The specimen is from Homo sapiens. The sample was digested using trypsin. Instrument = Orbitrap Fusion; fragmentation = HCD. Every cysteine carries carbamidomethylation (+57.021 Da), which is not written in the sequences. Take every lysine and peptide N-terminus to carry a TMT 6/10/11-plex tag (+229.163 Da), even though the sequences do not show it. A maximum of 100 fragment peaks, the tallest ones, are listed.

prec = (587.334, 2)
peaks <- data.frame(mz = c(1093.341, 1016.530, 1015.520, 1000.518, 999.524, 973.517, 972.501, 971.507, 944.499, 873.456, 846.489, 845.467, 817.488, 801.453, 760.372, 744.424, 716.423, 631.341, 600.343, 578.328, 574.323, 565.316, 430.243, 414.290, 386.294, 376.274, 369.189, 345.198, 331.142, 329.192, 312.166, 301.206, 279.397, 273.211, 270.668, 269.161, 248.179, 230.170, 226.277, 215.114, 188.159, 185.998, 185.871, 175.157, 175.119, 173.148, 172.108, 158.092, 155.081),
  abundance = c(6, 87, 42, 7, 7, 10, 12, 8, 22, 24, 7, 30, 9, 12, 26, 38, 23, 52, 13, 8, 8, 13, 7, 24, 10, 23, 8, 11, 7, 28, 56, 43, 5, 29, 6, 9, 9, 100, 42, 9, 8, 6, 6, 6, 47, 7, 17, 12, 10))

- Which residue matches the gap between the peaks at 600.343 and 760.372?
  Here the gap is 160.029, a match for cysteine (C) with carbamidomethylation with its residue mass of 160.031.

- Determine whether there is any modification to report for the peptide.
  No, nothing to report.

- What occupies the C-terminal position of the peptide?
  The residue is arginine (R).

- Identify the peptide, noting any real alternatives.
  AICGLTPGR
How sure: confident, 99%
Could also be: -

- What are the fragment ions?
  230.170 = cleaved tag | 312.166 = y3-NH3 | 631.341 = b4 | 175.119 = y1 | 301.206 = b1 | 744.424 = b5 | 845.467 = b6 | 273.211 = a1 | 329.192 = y3 | 760.372 = y7 | 873.456 = y8 | 414.290 = b2 | 600.343 = y6 | 158.092 = y1-NH3 | 386.294 = a2 | 155.081 = int PG | 215.114 = y2-NH3 | 578.328 = parent-H2O(2+) | 574.323 = b3 | 331.142 = int ICG | 430.243 = y4

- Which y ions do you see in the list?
  y1, y3, y4, y6, y7 and y8.

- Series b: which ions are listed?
  b1, b2, b3, b4, b5 and b6.